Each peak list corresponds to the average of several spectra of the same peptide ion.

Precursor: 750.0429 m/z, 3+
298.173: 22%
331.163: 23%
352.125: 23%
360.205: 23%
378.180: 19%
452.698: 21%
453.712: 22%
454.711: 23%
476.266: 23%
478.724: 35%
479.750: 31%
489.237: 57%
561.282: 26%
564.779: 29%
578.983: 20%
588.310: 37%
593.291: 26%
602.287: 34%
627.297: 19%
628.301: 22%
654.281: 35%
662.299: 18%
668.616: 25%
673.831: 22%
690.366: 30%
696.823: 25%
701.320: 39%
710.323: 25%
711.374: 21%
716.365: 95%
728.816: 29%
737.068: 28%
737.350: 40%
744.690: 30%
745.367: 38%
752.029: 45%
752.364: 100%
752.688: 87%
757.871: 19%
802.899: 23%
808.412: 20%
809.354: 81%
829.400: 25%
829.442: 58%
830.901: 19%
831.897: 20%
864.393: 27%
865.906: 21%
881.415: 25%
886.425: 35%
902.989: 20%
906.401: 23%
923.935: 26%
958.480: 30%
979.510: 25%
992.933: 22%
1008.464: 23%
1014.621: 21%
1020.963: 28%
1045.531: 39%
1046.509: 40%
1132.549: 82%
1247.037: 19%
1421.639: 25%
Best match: KVMFDMGPPISSELQVVSFH (confidence 99%)
Mods: none
Molecular formula: C102H158N24O29S2
Share of listed intensity explained: 43%
Bond coverage: 10 of 19
Interpreted peaks: 298.173 (int(PIS)) | 378.180 (int(VMF)) | 453.712 (b8 2+) | 479.750 (y8 2+) | 489.237 (y4) | 588.310 (y5) | 593.291 (b11-H2O 2+) | 602.287 (b11 2+) | 701.320 (b13-H2O 2+) | 710.323 (b13 2+) | 711.374 (y13-H2O 2+) | 716.365 (y6) | 752.364 (b6) | 757.871 (b14-H2O 2+) | 809.354 (b7) | 829.442 (y7) | 830.901 (b15 2+) | 906.401 (b8) | 958.480 (y8) | 1045.531 (y9) | 1132.549 (y10)

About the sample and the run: The sample under study is from Zea mays. Fragmentation | CID.